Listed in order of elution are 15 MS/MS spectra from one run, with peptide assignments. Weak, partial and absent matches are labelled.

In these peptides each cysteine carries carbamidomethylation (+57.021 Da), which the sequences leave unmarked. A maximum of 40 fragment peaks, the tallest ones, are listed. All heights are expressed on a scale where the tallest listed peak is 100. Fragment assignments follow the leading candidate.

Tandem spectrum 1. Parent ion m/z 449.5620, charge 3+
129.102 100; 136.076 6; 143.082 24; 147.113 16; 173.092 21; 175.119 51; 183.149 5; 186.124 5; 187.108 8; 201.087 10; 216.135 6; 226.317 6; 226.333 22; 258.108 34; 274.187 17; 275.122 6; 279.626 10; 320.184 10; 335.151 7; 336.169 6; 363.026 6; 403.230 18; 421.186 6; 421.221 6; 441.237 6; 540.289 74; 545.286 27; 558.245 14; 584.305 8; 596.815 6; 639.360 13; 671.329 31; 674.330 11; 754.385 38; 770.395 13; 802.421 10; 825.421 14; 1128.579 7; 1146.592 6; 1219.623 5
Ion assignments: 175.119 -> y1 +R | 335.151 -> y2 +C | 545.286 -> y4 +PL | 674.330 -> y5 +E | 802.421 -> y6 +K | 1146.592 -> y9 +ESK | 201.087 -> b2 +AE | 1128.579 -> y9-H2O | 173.092 -> a2
Top hit: AEESKKEPLCR [99%]
Source protein: Ubiquitin domain-containing protein UBFD1 (Ubfd1, A6I8V8)
Looks chimeric with: KVLHMDR [z=2] - 421.186 -> y3 | 558.245 -> y4 | 671.329 -> y5 | 770.395 -> y6

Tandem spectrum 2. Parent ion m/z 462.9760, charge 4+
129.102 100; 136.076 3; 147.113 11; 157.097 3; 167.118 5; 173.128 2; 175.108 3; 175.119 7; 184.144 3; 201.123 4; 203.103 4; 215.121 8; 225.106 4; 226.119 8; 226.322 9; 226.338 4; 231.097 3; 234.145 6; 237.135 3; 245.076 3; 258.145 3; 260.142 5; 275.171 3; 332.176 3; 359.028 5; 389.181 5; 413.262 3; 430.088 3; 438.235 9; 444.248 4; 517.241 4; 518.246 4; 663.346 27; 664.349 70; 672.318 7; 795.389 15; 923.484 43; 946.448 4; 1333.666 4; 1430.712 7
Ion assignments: 147.113 -> y1 +K | 234.145 -> y2 +S | 946.448 -> y8 | 1333.666 -> y12 | 1430.712 -> y13 +P | 203.103 -> b2 +TT | 129.102 -> y1-H2O | 175.108 -> a2
Top hit: TTESPSATKPDDKEQSK [90%]
Source protein: Microtubule-associated protein 6 (Map6, Q63560)

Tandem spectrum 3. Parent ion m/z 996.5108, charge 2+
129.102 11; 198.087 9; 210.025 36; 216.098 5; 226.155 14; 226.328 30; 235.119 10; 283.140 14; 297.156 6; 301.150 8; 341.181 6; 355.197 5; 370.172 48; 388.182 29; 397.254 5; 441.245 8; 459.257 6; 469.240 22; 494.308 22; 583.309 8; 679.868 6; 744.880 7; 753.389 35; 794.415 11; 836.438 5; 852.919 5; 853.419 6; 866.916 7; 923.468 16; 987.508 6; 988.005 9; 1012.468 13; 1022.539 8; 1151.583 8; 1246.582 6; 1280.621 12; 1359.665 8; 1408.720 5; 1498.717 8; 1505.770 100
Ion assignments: 397.254 -> y3 +HLK | 494.308 -> y4 +P | 836.438 -> y7 +NNN | 923.468 -> y8 +S | 1022.539 -> y9 +V | 1151.583 -> y10 +E | 1280.621 -> y11 +E | 1408.720 -> y12 +K | 1505.770 -> y13 +P | 753.389 -> y13++ | 301.150 -> b3 +ATQ | 388.182 -> b4 +S | 1498.717 -> b14 | 866.916 -> b16++ +PH | 129.102 -> y1-H2O | 744.880 -> y13-NH3++ | 794.415 -> y14-NH3++ | 283.140 -> b3-H2O | 370.172 -> b4-H2O | 469.240 -> b5-H2O | 987.508 -> parent-H2O++ | 988.005 -> parent-NH3++ | 198.087 -> int(QS-H2O) | 216.098 -> int(QS) | 226.155 -> int(PK) | 235.119 -> int(PH) | 355.197 -> int(PKE) | 583.309 -> int(PKEEV)
Top hit: ATQSVPKEEVSNNNPHLK [99%]
Source protein: GrpE protein homolog 1, mitochondrial (Grpel1, P97576)

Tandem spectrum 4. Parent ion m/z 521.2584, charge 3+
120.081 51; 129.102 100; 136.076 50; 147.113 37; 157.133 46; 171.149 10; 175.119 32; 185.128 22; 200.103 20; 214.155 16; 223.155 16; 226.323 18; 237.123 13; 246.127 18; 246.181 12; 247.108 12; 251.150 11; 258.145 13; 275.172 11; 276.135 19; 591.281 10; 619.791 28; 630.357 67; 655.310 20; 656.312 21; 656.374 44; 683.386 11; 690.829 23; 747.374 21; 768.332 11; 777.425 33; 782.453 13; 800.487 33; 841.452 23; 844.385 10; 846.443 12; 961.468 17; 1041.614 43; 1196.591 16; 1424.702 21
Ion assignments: 175.119 -> y1 +R | 1196.591 -> y9 | 656.312 -> y10++ +D | 1424.702 -> y11 +L | 251.150 -> b2 +HL | 223.155 -> a2
Top hit: HLDNLWEEHRGR [90%]

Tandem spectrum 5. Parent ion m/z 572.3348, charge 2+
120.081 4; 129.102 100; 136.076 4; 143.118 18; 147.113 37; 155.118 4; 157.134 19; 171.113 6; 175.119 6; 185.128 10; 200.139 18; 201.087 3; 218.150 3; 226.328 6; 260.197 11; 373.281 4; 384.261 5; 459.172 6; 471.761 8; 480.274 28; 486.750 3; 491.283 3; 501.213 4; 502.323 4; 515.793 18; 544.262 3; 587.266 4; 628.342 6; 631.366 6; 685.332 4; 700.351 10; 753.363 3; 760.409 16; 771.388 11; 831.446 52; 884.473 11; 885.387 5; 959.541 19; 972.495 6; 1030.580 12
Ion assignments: 147.113 -> y1 +K | 260.197 -> y2 +I | 373.281 -> y3 +L | 502.323 -> y4 +E | 631.366 -> y5 +E | 760.409 -> y6 +E | 831.446 -> y7 +A | 959.541 -> y8 +K | 480.274 -> y8++ | 1030.580 -> y9 +A | 515.793 -> y9++ | 185.128 -> b2 +IA | 384.261 -> b4 +KA | 771.388 -> b7 +EEE | 884.473 -> b8 +L | 129.102 -> y1-H2O | 471.761 -> y8-NH3++ | 157.134 -> a2 | 200.139 -> int(AK) | 201.087 -> int(AE) | 459.172 -> int(AEEE)
Top hit: IAKAEEELIK [99%]
Source protein: Bridging integrator 1 (Bin1, D4A4P1)

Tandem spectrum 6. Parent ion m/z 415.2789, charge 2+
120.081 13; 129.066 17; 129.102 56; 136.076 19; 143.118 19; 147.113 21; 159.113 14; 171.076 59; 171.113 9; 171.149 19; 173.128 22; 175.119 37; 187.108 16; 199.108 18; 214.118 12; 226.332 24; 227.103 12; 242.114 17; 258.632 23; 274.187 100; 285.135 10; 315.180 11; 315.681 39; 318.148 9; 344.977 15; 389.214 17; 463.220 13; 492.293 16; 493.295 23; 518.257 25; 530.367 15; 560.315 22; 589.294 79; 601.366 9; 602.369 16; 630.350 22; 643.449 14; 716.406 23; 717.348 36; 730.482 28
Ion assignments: 147.113 -> y1 +K | 530.367 -> y5 | 643.449 -> y6 +L | 730.482 -> y7 +S | 187.108 -> b2 +VS | 129.102 -> y1-H2O | 159.113 -> a2
Top hit: VSLAALKK [90%]

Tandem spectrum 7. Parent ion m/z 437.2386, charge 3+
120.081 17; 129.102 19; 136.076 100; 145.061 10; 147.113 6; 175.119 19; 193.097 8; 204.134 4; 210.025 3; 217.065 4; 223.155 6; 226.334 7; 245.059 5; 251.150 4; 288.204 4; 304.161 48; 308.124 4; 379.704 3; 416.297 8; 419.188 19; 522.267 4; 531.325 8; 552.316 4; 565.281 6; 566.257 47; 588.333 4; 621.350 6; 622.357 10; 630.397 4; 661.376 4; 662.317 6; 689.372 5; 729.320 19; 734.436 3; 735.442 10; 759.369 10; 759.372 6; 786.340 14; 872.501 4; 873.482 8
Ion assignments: 147.113 -> y1 +K | 204.134 -> y2 +G | 522.267 -> y5 +NGF | 379.704 -> y7++ +HV | 552.316 -> b5 | 689.372 -> b6 +H | 129.102 -> y1-H2O | 661.376 -> a6 | 120.081 -> immonium F
Top hit: [Gln->pyro-Glu]-QNKVVHVNGFGK [90%]
Source protein: Dihydrolipoyl dehydrogenase, mitochondrial (Dld, Q6P6R2)
Looks chimeric with: SGYFDER [z=2] - 145.061 -> b2 | 175.119 -> y1 | 304.161 -> y2 | 308.124 -> b3 | 419.188 -> y3 | 566.257 -> y4 | 729.320 -> y5 | 786.340 -> y6

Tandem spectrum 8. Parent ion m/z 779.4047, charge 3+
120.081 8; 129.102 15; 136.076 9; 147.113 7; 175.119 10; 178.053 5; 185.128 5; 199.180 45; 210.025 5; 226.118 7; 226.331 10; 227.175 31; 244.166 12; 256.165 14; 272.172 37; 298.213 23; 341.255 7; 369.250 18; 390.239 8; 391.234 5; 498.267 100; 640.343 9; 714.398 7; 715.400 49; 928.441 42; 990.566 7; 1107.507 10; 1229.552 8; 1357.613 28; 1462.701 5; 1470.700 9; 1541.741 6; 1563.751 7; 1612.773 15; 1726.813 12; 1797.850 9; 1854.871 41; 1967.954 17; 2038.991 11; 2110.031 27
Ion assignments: 175.119 -> y1 +R | 272.172 -> y2 +P | 498.267 -> y4 +PE | 1107.507 -> y10 | 1462.701 -> y13 +AQR | 1563.751 -> y14 +T | 1726.813 -> y15 +Y | 1797.850 -> y16 +A | 1854.871 -> y17 +G | 1967.954 -> y18 +L | 2038.991 -> y19 +A | 2110.031 -> y20 +A | 227.175 -> b2 +LI | 298.213 -> b3 +A | 369.250 -> b4 +A | 199.180 -> a2 | 341.255 -> a4 | 185.128 -> int(IA) | 256.165 -> int(IAA) | 136.076 -> immonium Y
Top hit: LIAALGAYTAQRPPGENDPEPR [99%]
Source protein: Receptor-type tyrosine-protein phosphatase N2 (Ptprn2, Q63475)

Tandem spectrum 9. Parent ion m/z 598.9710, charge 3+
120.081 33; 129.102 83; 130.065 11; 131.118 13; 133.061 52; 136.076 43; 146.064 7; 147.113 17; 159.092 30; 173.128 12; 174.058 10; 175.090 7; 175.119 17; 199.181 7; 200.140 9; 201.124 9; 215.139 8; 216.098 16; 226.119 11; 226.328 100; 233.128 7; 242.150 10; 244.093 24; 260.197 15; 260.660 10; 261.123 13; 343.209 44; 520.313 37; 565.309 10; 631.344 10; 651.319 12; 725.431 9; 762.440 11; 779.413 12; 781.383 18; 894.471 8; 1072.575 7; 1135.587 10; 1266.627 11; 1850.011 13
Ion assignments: 175.119 -> y1 +R | 651.319 -> y5 | 779.413 -> y6 +K | 1135.587 -> y9 +NEL | 1266.627 -> y10 +M | 120.081 -> immonium F
Top hit: LGMNLMNELKQNFSR [90%]
Source protein: TPD52 like 1 (Tpd52l1, A0A8I6G8U7)

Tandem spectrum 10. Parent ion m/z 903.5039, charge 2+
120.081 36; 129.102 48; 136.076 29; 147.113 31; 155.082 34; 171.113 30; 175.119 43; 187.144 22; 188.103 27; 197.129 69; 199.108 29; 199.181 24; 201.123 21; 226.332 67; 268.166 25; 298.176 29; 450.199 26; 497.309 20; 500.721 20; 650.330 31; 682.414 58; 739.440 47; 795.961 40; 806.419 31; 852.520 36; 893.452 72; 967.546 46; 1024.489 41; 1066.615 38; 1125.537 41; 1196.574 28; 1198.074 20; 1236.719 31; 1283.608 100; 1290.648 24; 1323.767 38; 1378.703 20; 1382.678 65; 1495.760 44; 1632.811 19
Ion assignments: 147.113 -> y1 +K | 682.414 -> y6 | 739.440 -> y7 +G | 852.520 -> y8 +L | 967.546 -> y9 +D | 1066.615 -> y10 +V | 1236.719 -> y12 +GL | 795.961 -> y16++ | 129.102 -> y1-H2O | 188.103 -> a2 | 268.166 -> int(PGL)
Top hit: NTPGLSGLVDLGPPLVEK [99%]

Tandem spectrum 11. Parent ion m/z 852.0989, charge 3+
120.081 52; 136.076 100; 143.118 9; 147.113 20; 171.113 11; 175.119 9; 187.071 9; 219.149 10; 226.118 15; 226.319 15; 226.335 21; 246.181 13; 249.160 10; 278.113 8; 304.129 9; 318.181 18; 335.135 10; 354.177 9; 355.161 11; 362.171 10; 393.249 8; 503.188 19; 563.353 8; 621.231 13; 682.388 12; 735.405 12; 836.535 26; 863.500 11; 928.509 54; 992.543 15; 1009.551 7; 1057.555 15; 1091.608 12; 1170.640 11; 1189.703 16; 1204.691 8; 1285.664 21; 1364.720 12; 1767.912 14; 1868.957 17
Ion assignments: 175.119 -> y1 +R | 682.388 -> y6 | 1057.555 -> y19-H2O++ | 120.081 -> immonium F
Top hit: FTSSLLPTLEPSPNMEQPAELPR [60%]
Looks chimeric with: EGYNGYTGAFQCLVEKGDVAFVK [z=3] - 147.113 -> y1 | 187.071 -> b2 | 246.181 -> y2 | 393.249 -> y3 | 563.353 -> y5 | 735.405 -> y7 | 863.500 -> y8 | 992.543 -> y9 | 1091.608 -> y10 | 1204.691 -> y11 | 1364.720 -> y12 | 1767.912 -> y16 | 1868.957 -> y17

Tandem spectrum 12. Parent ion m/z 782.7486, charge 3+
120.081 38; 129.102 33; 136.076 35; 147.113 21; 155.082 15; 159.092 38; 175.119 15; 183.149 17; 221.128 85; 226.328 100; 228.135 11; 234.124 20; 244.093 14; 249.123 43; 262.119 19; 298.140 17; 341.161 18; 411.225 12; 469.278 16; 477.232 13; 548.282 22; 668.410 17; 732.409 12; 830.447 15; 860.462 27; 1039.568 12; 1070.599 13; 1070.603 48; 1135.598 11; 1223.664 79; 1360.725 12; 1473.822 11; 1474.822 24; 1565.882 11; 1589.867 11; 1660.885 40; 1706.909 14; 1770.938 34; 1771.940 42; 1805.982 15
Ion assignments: 175.119 -> y1 +R | 668.410 -> y6 | 1223.664 -> y11 | 1360.725 -> y12 +H | 1770.938 -> y16 | 249.123 -> b2 +TF | 477.232 -> b4 +LD | 221.128 -> a2 | 298.140 -> int(PAE) | 411.225 -> int(PAEL) | 548.282 -> int(PAELH) | 120.081 -> immonium F | 1771.940 -> y16 iso1
Top hit: TFLDVPAELHPESLEPLSPVR [90%]
Source protein: Protein phosphatase 1, regulatory subunit 3G (Ppp1r3g, A0ABK0LMU7)

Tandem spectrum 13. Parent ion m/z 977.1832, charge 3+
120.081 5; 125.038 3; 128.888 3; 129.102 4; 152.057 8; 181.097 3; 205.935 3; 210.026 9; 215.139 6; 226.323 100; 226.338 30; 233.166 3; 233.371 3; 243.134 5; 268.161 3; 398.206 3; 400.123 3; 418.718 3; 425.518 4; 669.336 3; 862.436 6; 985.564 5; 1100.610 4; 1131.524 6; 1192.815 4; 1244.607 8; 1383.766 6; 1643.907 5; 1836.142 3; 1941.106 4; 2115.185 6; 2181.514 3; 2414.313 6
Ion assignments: 985.564 -> y9 | 1383.766 -> y13 | 1643.907 -> y15 +FI | 2115.185 -> y19 | 2414.313 -> y22 +PTT | 243.134 -> b2 +IE | 129.102 -> y1-H2O | 215.139 -> a2 | 120.081 -> immonium F
Top hit: IEGSEPTTPFNLFIGNLNPNKSVAELK [60%]

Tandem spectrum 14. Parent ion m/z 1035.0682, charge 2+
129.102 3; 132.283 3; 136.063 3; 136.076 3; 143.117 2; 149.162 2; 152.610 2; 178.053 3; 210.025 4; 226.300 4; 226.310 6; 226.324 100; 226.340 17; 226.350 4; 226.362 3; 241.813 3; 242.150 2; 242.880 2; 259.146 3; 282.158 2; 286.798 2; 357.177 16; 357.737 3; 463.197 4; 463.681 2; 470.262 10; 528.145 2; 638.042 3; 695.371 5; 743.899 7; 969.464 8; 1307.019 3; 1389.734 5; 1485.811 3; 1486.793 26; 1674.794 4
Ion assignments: 969.464 -> y9 | 1389.734 -> y13 | 695.371 -> y13++ | 1486.793 -> y14 +P | 743.899 -> y14++ | 357.177 -> b3 +DLQ | 470.262 -> b4 +I
Top hit: DLQILPPPLIPTPPSDEAR [90%]
Source protein: Sorting nexin-15 (Snx15, Q4V896)

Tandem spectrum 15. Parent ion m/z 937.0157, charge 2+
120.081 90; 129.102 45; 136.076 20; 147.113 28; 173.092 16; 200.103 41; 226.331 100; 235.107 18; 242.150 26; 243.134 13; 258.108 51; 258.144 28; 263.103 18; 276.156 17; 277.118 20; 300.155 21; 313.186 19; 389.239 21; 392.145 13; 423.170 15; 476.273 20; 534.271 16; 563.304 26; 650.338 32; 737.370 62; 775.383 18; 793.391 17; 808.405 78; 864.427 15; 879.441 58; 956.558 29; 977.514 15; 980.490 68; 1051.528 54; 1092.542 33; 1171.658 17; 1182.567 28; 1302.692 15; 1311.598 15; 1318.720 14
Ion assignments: 147.113 -> y1 +K | 534.271 -> y5 | 956.558 -> y9 | 1171.658 -> y11 +SQ | 1318.720 -> y12 +F | 200.103 -> b2 +AQ | 313.186 -> b3 +L | 129.102 -> y1-H2O | 120.081 -> immonium F
Top hit: AQLELFSQPLLVANAMK [90%]
Source protein: Hyccin PI4KA lipid kinase complex subunit 2 (Hycc2, A0ABK0LQQ4)
Looks chimeric with: EKLCYVALDFEQEMATAASSSSLEK [z=3] - 258.144 -> b2 | 276.156 -> y2 | 389.239 -> y3 | 476.273 -> y4 | 563.304 -> y5 | 650.338 -> y6 | 737.370 -> y7 | 793.391 -> b6 | 808.405 -> y8 | 864.427 -> b7 | 879.441 -> y9 | 977.514 -> b8 | 980.490 -> y10 | 1051.528 -> y11 | 1092.542 -> b9 | 1182.567 -> y12

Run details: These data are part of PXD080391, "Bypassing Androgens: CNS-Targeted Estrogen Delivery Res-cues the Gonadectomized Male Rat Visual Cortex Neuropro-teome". Sample organism: Rattus norvegicus. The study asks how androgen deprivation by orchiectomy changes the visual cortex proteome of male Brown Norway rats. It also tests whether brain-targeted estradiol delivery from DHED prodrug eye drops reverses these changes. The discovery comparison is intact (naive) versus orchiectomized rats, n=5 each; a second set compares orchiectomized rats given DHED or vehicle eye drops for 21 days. Visual cortex homogenized in 8 M urea, reduced, alkylated, trypsin digested, C18 cleanup; nanoLC on PepMap Neo C18 with Orbitrap Exploris 480, positive mode, DDA (90 min gradient) and DIA (60 min, variable 8 m/z windows). Experimental condition: strain: Brown Norway; material: visual cortex. Cleavage enzyme: trypsin. The instrument used was Orbitrap Exploris 480.